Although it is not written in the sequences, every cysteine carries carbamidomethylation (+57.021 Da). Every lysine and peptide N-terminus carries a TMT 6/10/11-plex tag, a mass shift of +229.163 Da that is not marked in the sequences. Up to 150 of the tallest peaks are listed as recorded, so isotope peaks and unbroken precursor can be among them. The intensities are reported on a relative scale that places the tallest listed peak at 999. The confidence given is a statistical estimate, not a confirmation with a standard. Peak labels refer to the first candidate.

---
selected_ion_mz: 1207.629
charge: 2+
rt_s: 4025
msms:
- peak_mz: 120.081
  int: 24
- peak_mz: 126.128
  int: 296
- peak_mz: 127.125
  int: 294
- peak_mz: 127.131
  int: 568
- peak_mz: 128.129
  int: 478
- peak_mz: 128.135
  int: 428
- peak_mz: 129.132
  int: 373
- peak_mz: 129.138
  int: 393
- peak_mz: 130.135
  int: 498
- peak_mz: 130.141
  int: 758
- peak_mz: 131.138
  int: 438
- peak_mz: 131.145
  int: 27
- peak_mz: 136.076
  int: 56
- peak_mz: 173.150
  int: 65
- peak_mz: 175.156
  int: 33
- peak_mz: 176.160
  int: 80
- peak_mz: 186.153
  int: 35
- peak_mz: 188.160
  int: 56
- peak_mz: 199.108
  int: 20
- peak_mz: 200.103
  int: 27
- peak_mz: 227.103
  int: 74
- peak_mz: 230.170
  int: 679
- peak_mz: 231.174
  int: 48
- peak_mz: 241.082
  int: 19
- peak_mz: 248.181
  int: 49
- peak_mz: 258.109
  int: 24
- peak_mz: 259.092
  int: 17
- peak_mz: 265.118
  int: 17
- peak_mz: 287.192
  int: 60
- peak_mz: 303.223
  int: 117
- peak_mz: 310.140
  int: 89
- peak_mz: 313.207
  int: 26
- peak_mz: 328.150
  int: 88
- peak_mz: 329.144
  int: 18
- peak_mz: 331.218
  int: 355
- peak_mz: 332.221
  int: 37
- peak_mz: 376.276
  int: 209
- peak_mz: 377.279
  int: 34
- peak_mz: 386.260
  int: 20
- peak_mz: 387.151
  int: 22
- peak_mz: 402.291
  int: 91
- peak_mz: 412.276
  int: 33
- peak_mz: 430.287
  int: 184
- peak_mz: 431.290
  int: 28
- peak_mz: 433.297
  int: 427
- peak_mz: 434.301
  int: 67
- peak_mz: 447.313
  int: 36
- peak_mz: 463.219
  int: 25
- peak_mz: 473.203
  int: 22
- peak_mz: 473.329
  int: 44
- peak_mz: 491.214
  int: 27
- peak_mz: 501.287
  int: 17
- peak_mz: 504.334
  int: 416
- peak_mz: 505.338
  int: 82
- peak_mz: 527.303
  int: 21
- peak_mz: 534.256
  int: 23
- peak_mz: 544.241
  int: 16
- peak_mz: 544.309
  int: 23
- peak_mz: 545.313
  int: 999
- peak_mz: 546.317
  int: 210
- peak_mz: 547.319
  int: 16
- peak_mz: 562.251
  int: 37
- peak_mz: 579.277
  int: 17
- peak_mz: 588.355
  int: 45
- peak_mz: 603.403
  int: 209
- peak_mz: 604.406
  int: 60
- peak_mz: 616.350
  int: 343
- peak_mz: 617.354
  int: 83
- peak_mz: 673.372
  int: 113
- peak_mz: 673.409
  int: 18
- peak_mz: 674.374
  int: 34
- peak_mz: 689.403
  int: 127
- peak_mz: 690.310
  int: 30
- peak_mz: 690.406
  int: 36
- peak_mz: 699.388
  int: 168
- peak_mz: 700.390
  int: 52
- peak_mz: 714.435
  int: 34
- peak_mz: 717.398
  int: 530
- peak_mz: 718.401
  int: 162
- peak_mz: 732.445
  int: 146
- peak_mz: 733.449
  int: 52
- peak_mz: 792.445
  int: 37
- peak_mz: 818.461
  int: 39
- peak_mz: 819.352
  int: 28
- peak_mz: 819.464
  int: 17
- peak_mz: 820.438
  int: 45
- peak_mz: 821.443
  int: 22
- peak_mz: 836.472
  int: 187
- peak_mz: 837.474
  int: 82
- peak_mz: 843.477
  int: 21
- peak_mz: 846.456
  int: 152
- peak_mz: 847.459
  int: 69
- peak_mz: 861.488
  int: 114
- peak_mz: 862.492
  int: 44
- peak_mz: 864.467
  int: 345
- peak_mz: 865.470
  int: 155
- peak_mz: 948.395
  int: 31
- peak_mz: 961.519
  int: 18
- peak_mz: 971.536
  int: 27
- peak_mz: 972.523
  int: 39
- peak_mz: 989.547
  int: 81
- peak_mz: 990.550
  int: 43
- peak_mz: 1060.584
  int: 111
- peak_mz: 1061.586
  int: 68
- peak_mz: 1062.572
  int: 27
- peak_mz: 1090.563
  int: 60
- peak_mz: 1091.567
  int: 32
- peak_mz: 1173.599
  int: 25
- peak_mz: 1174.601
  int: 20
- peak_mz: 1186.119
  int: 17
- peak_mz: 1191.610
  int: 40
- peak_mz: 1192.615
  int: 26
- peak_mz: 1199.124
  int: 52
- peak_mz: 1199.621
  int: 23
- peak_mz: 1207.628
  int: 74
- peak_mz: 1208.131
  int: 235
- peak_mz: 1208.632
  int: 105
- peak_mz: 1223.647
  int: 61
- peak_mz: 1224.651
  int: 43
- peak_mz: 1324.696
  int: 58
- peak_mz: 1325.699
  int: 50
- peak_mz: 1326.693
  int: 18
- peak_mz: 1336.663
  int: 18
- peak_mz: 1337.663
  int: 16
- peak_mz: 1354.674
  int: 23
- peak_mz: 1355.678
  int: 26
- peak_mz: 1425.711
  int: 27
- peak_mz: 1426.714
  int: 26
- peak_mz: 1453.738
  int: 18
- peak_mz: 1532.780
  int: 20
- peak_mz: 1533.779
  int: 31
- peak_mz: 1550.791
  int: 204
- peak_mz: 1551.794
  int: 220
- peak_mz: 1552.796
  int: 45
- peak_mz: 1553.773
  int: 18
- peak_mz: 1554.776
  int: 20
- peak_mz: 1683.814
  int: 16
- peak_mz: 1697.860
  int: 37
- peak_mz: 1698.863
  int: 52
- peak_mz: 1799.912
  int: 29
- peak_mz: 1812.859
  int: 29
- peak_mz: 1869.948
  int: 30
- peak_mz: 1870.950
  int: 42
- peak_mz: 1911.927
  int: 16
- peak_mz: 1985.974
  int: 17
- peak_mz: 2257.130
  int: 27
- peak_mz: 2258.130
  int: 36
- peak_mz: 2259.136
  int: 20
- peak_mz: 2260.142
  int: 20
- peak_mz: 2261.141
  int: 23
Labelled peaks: imm(F) 120.08 | reporter ion 126.13 | reporter ion 127.13 | reporter ion 127.13 | reporter ion 128.13 | reporter ion 128.14 | reporter ion 129.13 | reporter ion 129.14 | reporter ion 130.14 | reporter ion 130.14 | reporter ion 131.14 | reporter ion 131.15 | imm(Y) 136.08 | PE-CO internal 199.11 | AQ internal 200.10 | PE internal 227.10 | whole tag 230.17 | whole tag 13C 231.17 | EE-H2O internal 241.08 | QE internal 258.11 | EE internal 259.09 | TY internal 265.12 | a1 303.22 | PET-H2O internal 310.14 | PET internal 328.15 | AQE internal 329.14 | b1 331.22 | b1 13C 332.22 | y1 376.28 | y1 13C 377.28 | QEE internal 387.15 | a2 402.29 | b2-H2O 412.28 | b2 430.29 | b2 13C 431.29 | y2 433.30 | y2 13C 434.30 | PETY internal 491.21 | y3 504.33 | y3 13C 505.34 | b3-H2O 527.30 | b3 545.31 | b3 13C 546.32 | b3 13C2 547.32 | PETYA internal 562.25 | a4 588.36 | y4 603.40 | y4 13C 604.41 | b4 616.35 | b4 13C 617.35 | a5 689.40 | PETYAQ internal 690.31 | a5 13C 690.41 | b5-H2O 699.39 | b5-H2O 13C 700.39 | y5-H2O 714.44 | b5 717.40 | b5 13C 718.40 | y5 732.45 | y5 13C 733.45 | a6 836.47 | a6 13C 837.47 | y6-H2O 843.48 | b6-H2O 846.46 | b6-H2O 13C 847.46 | y6 861.49 | y6 13C 862.49 | b6 864.47 | b6 13C 865.47 | b7 961.52 | y7-H2O 971.54 | y7-NH3 972.52 | y7 989.55 | y7 13C 990.55 | y8 1060.58 | y8 13C 1061.59 | a8 1062.57 | b8 1090.56 | b8 13C 1091.57 | b9-H2O 1173.60 | b9-H2O 13C 1174.60 | b9 1191.61 | b9 13C 1192.62 | p-NH3++ 1199.12 | p-NH3++ 13C 1199.62 | p++ 1207.63 | y9 1223.65 | y9 13C 1224.65 | y10 1324.70 | y10 13C 1325.70 | y10 13C2 1326.69 | b10-H2O 1336.66 | b10-H2O 13C 1337.66 | b10 1354.67 | b10 13C 1355.68 | b11 1425.71 | b11 13C 1426.71 | y11 1453.74 | y12-H2O 1532.78 | y12-H2O 13C 1533.78 | y12 1550.79 | y12 13C 1551.79 | y12 13C2 1552.80 | b12 1553.77 | b12 13C 1554.78 | y13 1697.86 | y13 13C 1698.86 | y15 1869.95 | y15 13C 1870.95
Best hit: TVDATFPETYAQEEVAGK (very high)
Calculated mass: 2413.2419 Da | Explained intensity: 90% | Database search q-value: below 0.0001 | Neutral mass: 2413.243 Da | Residues whose order the peaks leave open: none

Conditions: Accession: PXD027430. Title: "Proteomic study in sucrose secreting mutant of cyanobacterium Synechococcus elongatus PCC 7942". The sample comes from Synechococcus elongatus PCC 7942 = FACHB-805. Proteolysis: trypsin. The instrument in this experiment was Q Exactive HF.